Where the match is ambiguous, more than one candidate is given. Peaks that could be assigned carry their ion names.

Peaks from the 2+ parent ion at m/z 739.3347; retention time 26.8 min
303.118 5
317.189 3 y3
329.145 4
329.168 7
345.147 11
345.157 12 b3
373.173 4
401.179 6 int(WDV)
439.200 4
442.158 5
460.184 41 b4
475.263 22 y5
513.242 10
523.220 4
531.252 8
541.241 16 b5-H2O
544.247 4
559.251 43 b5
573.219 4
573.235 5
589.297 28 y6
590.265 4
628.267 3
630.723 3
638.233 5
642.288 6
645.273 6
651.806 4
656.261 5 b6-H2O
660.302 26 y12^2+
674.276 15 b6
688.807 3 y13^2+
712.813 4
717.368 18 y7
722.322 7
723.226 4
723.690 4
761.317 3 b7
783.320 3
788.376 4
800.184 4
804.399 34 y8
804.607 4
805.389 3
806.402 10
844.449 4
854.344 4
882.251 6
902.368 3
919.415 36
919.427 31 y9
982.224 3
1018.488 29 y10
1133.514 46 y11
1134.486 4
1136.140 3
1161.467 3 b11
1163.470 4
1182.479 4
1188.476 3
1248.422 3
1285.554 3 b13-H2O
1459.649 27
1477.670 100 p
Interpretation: TGWDVDSQNGTAAR (very strong)
Chemical formula: C60H92N20O24 | Calculated mass: 1476.6593 Da | Precursor error: -3.0 ppm | Intensity explained: 65% | Backbone bonds with an ion: 10 of 13 | Observed mass: 1476.655 Da | Termini: one end was not made by the enzyme

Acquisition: Sampled organism(s): Flavobacterium johnsoniae. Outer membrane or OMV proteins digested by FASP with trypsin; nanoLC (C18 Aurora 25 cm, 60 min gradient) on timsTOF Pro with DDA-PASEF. Sample details: medium: CYE medium. The digestion used trypsin. The instrument was timsTOF Pro.